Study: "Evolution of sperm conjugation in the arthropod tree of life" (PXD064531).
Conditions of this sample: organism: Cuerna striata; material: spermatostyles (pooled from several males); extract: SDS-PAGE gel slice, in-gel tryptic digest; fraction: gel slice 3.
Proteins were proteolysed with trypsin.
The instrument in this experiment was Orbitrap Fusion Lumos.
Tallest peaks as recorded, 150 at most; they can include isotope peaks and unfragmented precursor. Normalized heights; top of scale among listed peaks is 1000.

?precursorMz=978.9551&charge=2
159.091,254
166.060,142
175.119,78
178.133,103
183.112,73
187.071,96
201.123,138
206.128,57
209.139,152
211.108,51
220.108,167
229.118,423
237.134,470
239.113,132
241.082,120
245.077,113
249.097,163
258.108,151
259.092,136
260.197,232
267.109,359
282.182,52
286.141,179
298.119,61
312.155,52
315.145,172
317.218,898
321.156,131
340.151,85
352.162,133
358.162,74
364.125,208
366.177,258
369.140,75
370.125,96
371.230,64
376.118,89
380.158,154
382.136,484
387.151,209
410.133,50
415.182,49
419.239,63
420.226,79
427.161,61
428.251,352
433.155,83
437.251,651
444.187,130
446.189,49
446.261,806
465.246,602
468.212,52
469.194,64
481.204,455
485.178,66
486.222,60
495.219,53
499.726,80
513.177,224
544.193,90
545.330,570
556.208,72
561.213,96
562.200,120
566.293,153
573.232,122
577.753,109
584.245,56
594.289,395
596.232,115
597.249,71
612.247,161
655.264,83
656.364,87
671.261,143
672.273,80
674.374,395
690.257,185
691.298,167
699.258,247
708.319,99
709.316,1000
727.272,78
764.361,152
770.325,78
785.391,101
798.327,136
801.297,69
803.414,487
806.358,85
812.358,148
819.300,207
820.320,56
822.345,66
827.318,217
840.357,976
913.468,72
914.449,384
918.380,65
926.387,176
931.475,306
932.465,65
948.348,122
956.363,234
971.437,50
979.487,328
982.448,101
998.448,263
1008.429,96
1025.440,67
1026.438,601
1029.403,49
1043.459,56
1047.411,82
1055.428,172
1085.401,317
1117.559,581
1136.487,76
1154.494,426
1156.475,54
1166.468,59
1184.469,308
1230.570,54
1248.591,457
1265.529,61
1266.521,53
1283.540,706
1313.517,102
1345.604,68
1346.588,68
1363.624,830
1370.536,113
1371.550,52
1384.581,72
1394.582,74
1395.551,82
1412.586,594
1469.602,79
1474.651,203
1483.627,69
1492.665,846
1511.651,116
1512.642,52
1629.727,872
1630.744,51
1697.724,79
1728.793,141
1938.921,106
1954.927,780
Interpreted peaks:
y2 +LK: 260.197
y3 +G: 317.218
y4 +E: 446.261
y5 +V: 545.330
y6 +E: 674.374
y7 +E: 803.414
y8 +Q: 931.475
y9 +W: 1117.559
y10 +M: 1248.591
y11 +D: 1363.624
y12 +E: 1492.665
y13 +H: 1629.727
y14 +V: 1728.793
b2 +LD: 229.118
b4 +VH: 465.246
b5 +E: 594.289
b6 +D: 709.316
b7 +M: 840.357
b8 +W: 1026.438
b9 +Q: 1154.494
b9++: 577.753
b10 +E: 1283.540
b11 +E: 1412.586
b12 +V: 1511.651
b14 +EG: 1697.724
y4-H2O: 428.251
y6-H2O: 656.364
y8-H2O: 913.468
y8-NH3: 914.449
y11-H2O: 1345.604
y11-NH3: 1346.588
y12-H2O: 1474.651
y13-H2O++: 806.358
b2-H2O: 211.108
b7-H2O: 822.345
b8-H2O: 1008.429
b9-H2O: 1136.487
b10-H2O: 1265.529
b11-H2O: 1394.582
b11-NH3: 1395.551
a2: 201.123
a4: 437.251
a5: 566.293
a7: 812.358
a8: 998.448
a11: 1384.581
internal EG: 187.071
internal VH-CO: 209.139
internal VH: 237.134
internal HE-CO: 239.113
internal EE-H2O: 241.082
internal ED: 245.077
internal HE-H2O: 249.097
internal QE: 258.108
internal EE: 259.092
internal HE: 267.109
internal VEG: 286.141
internal WQ: 315.145
internal EEV-H2O: 340.151
internal DVH: 352.162
internal EEV: 358.162
internal HED-H2O: 364.125
internal VHE: 366.177
internal QEE-H2O: 369.140
internal EDM: 376.118
internal HED: 382.136
internal QEE: 387.151
internal EVEG: 415.182
internal DMW: 433.155
internal WQE: 444.187
internal MWQ: 446.189
internal DVHE: 481.204
internal QEEV: 486.222
internal HEDM: 513.177
internal DMWQ: 561.213
internal EDMW: 562.200
internal WQEE: 573.232
Imm-W: 159.091
b10-H2O 13C: 1266.521
b12 13C: 1512.642
y13 13C: 1630.744
ID: LDVHEDMWQEEVEGLK [very strong, 99%]
Theoretical neutral mass: 1955.8935 Da
Precursor error: +1.1 ppm
Source protein: DUF4795 domain-containing protein (g.27943, A0A1B6ENX7)
Protein positions: 18-33
Measured neutral mass: 1955.896 Da
Order not shown by the fragments: L1-D2, L15-K16